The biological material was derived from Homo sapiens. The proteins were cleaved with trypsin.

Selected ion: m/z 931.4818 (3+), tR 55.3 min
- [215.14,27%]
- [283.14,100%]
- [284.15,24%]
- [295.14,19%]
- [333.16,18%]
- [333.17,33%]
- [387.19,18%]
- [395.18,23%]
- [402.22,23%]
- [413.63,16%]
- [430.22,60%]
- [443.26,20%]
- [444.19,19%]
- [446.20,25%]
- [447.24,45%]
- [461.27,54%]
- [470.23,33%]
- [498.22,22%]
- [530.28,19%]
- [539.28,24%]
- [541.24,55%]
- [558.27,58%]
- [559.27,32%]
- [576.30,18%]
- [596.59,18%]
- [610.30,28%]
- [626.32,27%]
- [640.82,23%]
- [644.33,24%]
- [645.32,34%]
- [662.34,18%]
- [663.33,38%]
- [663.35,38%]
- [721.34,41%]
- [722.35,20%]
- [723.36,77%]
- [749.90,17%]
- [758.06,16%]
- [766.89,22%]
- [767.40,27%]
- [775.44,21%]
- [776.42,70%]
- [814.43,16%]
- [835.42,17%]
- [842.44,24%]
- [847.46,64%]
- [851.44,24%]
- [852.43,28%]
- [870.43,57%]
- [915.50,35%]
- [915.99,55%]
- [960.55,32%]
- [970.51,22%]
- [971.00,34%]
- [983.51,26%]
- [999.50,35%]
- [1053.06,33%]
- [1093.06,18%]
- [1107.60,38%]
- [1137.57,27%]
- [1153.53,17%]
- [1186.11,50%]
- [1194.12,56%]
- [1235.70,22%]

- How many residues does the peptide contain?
  Residues: 24.

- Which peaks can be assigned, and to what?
  333.17: y3
461.27: y4
576.30: y5
663.33: y6
776.42: y7
847.46: y8
960.55: y9
1107.60: y10
1235.70: y11
766.89: y13(2+)
915.50: y16(2+)
1053.06: y18(2+)
1194.12: y21(2+)
443.26: y4-H2O
559.27: y5-NH3
645.32: y6-H2O
814.43: y14-H2O(2+)
970.51: y17-H2O(2+)
971.00: y17-NH3(2+)
215.14: a2
283.14: internal PGQ
387.19: internal ALSD
446.20: internal YPGQ
498.22: internal SLC[+57.0215]H
539.28: internal LC[+57.0215]HK
723.36: internal PSLC[+57.0215]HK

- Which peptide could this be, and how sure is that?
  EIYPGQFQPSLC[+57.0215]HKFIALSDKEGK (99%)

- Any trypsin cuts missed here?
  Cleavage did not occur after K14 and K21; the total is 2.

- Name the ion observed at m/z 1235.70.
  Peak m/z 1235.70 -> y11: the last 11 residues (KFIALSDKEGK), charge 1+.

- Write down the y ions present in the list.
  y3, y4, y5, y6, y7, y8, y9, y10, y11, y13, y16, y18 and y21.

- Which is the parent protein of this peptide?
  NAD-dependent protein deacetylase sirtuin-1 (SIRT1, Q96EB6), residues 315 to 338.